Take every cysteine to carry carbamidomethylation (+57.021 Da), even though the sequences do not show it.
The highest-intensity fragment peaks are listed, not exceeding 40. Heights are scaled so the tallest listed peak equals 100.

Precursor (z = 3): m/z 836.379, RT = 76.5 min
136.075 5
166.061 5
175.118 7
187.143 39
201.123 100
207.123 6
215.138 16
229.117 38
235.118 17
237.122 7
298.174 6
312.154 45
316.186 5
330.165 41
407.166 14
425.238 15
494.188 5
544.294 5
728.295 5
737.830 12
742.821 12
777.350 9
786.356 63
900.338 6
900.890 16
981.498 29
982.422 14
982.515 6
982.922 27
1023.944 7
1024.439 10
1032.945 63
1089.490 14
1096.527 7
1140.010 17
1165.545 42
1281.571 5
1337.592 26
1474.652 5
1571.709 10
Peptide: DITITYNDPHGDSN[Ammonia-loss]GAETFTSIR, 75%
What each peak is:
ion	m/z
a2+	201.123
y15++	786.356
y19++	1032.945
b3-H2O+	312.154
y11+	1165.545
b3+	330.165
int. IT-CO	187.143
b2+	229.117
y9+	981.498
y18++ iso1	982.922
y13+	1337.592
int. PH	235.118
y21++	1140.010
int. IT	215.138
y17++	900.890
b4-H2O+	425.238
y18++	982.422
y20++	1089.490
int. DPHG	407.166
y14++	737.830
y15+	1571.709
y19-NH3++	1024.439
y15-H2O++	777.350
y1+	175.118
y19-H2O++	1023.944
int. PH-CO	207.123
int. TIT-H2O	298.174
int. TIT	316.186
y14+	1474.652
immonium Y	136.075
int. TYND	494.188
b5+	544.294

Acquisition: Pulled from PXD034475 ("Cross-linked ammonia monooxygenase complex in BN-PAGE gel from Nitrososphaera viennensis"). The sample is from Nitrososphaera viennensis EN76. Sample details: strain: EN76; material: membrane protein complex (ammonia monooxygenase band); treatment: DSSO cross-linking; medium: freshwater medium with ammonium chloride and pyruvate, continuous culture; extract: DDM membrane extract, BN-PAGE band 7. The digest was prepared with trypsin. The measurements used Q Exactive HF as the mass spectrometer and HCD for fragmentation.